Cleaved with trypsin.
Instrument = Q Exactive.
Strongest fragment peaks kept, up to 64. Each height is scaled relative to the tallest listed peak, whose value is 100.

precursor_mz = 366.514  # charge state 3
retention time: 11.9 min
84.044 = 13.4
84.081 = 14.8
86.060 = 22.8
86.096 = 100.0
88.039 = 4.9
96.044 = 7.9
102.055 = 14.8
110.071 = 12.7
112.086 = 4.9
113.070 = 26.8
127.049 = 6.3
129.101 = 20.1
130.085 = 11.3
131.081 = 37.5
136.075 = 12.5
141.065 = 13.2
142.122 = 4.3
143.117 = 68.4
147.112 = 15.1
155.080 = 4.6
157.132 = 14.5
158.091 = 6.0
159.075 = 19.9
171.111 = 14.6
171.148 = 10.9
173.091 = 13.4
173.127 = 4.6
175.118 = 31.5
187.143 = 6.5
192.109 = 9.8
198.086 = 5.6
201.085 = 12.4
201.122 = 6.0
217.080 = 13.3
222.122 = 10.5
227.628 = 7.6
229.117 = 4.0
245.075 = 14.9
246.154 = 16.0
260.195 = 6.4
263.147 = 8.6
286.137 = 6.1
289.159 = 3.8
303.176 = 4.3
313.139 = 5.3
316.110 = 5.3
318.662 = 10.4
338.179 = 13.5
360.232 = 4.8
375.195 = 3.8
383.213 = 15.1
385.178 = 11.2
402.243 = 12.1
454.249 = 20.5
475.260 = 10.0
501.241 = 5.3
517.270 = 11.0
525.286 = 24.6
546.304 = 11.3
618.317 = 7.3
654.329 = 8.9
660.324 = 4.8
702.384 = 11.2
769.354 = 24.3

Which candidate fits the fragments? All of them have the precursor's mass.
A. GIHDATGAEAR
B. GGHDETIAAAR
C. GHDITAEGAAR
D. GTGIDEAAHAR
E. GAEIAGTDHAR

D, that is, GTGIDEAAHAR. Ion types: b and y; matched: 5 for A, 2 for B, 3 for C, 12 for D and 4 for E.

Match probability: 99%
Labelled peaks: [(84.04, "Imm-E-18"), (86.10, "Imm-L/I"), (88.04, "Imm-D"), (102.06, "Imm-E"), (110.07, "Imm-H"), (112.09, "Imm-R-17"), (131.08, "a2"), (141.07, "b2-18"), (143.12, "internal GI-28"), (158.09, "y1-17"), (159.08, "b2"), (171.11, "internal GI"), (173.09, "internal EA-28"), (175.12, "y1"), (192.11, "y3^2"), (198.09, "b3-18"), (201.09, "internal EA"), (201.12, "internal ID-28"), (217.08, "internal DE-28"), (227.63, "y4^2"), (229.12, "internal ID"), (245.08, "internal DE"), (246.15, "y2"), (263.15, "y5^2"), (286.14, "internal GID"), (316.11, "internal DEA"), (318.66, "y6-18^2"), (383.21, "y3"), (385.18, "y7^2"), (454.25, "y4"), (525.29, "y5"), (654.33, "y6"), (769.35, "y7")]